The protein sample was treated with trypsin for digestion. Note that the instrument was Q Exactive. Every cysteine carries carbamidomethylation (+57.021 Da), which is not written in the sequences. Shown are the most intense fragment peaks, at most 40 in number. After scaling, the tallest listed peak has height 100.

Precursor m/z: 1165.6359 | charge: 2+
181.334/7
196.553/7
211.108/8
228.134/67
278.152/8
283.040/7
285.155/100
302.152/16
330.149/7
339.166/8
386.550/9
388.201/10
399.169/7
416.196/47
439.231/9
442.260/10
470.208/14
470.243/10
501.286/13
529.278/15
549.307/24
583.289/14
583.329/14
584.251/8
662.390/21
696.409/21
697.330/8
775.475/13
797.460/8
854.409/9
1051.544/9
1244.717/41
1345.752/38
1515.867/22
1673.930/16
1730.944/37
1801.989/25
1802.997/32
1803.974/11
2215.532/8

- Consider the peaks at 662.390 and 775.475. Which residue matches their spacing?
  The step is 113.085; leucine or isoleucine (L/I) has residue mass 113.084 and matches it.

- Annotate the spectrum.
  y2: 278.152
y5: 549.307
y6: 662.390
y7: 775.475
y11: 1244.717
y12: 1345.752
y14: 1515.867
y16: 1673.930
y17: 1730.944
y18: 1801.989
b2: 228.134
b3: 285.155
b4: 416.196
b5: 529.278
b2-NH3: 211.108
b4-NH3: 399.169
b6-NH3: 583.289
b8-NH3: 697.330
b10-H2O: 854.409
a4: 388.201
a5: 501.286
internal LGM: 302.152
internal TPM: 330.149
internal PMLQ: 470.243
internal PMLQI: 583.329
internal PMLQII: 696.409
y18 isotope: 1802.997

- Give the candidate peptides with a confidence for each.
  {"NLGMIAGGTGITPMLQIITAVMK": "99%"}

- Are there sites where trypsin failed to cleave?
  None.

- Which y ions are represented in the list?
  y2, y5, y6, y7, y11, y12, y14, y16, y17 and y18.